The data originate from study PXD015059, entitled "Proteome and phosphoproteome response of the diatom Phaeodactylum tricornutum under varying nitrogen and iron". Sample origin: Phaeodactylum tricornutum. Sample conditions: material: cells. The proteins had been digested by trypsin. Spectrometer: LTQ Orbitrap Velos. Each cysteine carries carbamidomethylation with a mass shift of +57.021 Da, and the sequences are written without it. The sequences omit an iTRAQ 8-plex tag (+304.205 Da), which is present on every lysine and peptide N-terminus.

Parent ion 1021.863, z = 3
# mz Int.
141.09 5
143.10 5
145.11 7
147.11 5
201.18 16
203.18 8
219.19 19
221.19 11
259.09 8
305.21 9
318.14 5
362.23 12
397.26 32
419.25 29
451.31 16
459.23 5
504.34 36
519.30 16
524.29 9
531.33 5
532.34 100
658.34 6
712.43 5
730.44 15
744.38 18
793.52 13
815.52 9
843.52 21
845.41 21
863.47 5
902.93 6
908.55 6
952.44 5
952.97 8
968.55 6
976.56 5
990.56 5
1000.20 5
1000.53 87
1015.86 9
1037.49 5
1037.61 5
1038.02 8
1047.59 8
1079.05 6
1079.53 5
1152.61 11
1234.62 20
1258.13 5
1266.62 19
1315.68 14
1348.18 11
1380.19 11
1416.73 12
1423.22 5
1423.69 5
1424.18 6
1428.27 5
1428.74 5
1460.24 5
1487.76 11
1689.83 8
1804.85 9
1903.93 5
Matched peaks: 451.31: y1 +K; 793.52: y4 +SRV; 397.26: y4^2+; 908.55: y5 +D; 519.30: y6^2+ +E; 1152.61: y7 +D; 1315.68: y8 +Y; 658.34: y8^2+; 1416.73: y9 +T; 1487.76: y10 +A; 744.38: y10^2+; 1689.83: y12 +SD; 845.41: y12^2+; 1804.85: y13 +D; 902.93: y13^2+; 1903.93: y14 +V; 952.44: y14^2+; 1037.49: y16^2+ +GL; 1266.62: y20^2+; 362.23: b1 +G; 419.25: b2 +G; 532.34: b3 +I; 730.44: b5 +PT; 843.52: b6 +I; 990.56: b7 +M[Oxidation]; 1047.59: b8 +G; 1234.62: y20-CH4SO^2+; 1258.13: y20-NH3^2+; 712.43: b5-H2O; 504.34: a3; 815.52: a6; 1000.53: precursor-CH4SO^3+; 1015.86: precursor-H2O^3+; 459.23: internal-PTIM[Oxidation]; 305.21: cleaved tag
Call: GGIPTIM[Oxidation]GLVDSDATYDEDSRVK - near certain
Mods: oxidation on M7; Monoisotopic mass: 3062.5692 Da; Protein: Uncharacterized protein (PHATRDRAFT_54686, B7G2A6); Protein positions: 464-486; Protein's organism: Phaeodactylum tricornutum; Observed mass: 3062.567 Da; Order not fixed by the main ion series: P4-T5, S12-D13, S20-V22